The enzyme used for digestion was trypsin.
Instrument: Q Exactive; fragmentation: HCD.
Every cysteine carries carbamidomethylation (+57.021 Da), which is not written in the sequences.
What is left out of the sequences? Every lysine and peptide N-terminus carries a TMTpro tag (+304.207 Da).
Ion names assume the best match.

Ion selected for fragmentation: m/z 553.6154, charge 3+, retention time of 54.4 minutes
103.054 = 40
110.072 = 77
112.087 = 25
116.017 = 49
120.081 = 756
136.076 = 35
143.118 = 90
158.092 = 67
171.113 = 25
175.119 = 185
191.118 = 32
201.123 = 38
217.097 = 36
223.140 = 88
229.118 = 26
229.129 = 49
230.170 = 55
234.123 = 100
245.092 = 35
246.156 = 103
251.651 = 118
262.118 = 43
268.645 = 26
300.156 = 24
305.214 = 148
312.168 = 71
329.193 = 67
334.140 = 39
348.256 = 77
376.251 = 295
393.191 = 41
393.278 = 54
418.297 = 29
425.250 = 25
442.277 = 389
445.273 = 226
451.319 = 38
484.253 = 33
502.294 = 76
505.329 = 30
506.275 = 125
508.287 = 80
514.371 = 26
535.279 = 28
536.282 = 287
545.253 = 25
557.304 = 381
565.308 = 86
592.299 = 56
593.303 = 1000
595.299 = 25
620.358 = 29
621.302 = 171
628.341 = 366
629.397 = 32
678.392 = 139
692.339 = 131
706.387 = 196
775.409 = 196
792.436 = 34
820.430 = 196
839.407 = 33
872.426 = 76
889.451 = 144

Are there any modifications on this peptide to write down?
Yes, it is modified: oxidation on M10.

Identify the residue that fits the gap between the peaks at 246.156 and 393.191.
Observed difference: 147.035. Matching residue: methionine (M) with oxidation. Residue mass: 147.035.

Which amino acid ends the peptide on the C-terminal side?
The residue is arginine (R).

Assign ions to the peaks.
593.303 b3, 120.081 immonium F, 442.277 y4-CH4SO, 557.304 y5-CH4SO, 628.341 y6-CH4SO, 376.251 b1, 536.282 b2, 775.409 y7-CH4SO, 820.430 b5, 706.387 b4, 175.119 y1, 621.302 y5, 305.214 cleaved tag, 889.451 y8-CH4SO, 678.392 a4, 692.339 y6, 506.275 y4, 246.156 y2, 234.123 int NF-CO, 143.118 int GL-CO, 565.308 a3, 508.287 a2, 348.256 a1, 329.193 y3-CH4SO, 158.092 y1-NH3, 229.129 y2-NH3, 262.118 int NF, 393.191 y3, 334.140 int FAD, 201.123 int DL-CO, 792.436 a5, 839.407 y7, 229.118 int DL, 171.113 int GL, 112.087 immonium R-NH3, 300.156 int ADL

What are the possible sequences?
ACGLNFADLM[+15.9949]AR (prob. 99%)

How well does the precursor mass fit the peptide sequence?
Error +0.2 ppm vs. calculated m/z 553.6153.

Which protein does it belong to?
Synaptic vesicle membrane protein VAT-1 homolog (VAT1, Q99536), residues 85 to 96.

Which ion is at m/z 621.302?
Assignment for m/z 621.302: y5, i.e. the last 5 residues (DLMAR), charge 1+.

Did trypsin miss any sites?
None were missed.